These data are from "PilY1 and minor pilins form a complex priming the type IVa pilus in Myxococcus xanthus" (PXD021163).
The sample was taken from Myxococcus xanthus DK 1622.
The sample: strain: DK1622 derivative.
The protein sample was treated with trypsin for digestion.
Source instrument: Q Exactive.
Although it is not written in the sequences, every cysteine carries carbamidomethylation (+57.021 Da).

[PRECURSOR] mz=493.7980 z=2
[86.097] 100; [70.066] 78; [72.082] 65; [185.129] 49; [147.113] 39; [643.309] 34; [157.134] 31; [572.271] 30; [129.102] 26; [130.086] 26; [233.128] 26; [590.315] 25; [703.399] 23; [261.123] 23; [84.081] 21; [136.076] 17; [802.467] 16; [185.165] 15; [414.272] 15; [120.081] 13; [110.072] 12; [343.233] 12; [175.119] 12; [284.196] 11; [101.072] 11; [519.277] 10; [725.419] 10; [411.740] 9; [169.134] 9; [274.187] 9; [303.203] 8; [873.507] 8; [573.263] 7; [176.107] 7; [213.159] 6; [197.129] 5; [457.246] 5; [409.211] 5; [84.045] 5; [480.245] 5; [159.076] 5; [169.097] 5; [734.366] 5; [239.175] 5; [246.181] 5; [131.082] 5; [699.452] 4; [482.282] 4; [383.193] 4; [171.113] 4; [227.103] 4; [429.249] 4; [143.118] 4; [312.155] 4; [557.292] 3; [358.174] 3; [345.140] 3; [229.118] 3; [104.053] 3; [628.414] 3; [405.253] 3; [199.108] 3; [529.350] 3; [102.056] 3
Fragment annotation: 147.113 [y1 +K], 246.181 [y2 +V], 303.203 [y3 +G], 519.277 [y5 +SE], 590.315 [y6 +A], 703.399 [y7 +L], 802.467 [y8 +V], 873.507 [y9 +A], 185.129 [b2 +LA], 284.196 [b3 +V], 129.102 [y1-H2O], 130.086 [y1-NH3], 157.134 [a2], 143.118 [internal-AV-CO], 171.113 [internal-AV], 185.165 [internal-VL-CO], 213.159 [internal-VL], 345.140 [internal-ASEG], 72.082 [immonium V], 84.045 [immonium E-H2O], 84.081 [immonium K-NH3], 86.097 [immonium L/I], 102.056 [immonium E]
Top hit: LAVLASEGVK
ID confidence: 99%
Mods: none; Theoretical neutral mass: 985.5808 Da; Precursor error: +0.7 ppm; Share of listed intensity explained: 54%; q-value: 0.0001; Protein: Uncharacterized protein (MXAN_3767, Q1D5X4); Residues: 242-251; Protein's organism: Myxococcus xanthus; Neutral mass: 985.581 Da
Likely co-fragmented peptide: SAQAVQLLR, 2+, precursor 493.29. Ions: 159.076 [b2], 175.119 [y1], 358.174 [b4], 529.350 [y4], 628.414 [y5], 699.452 [y6]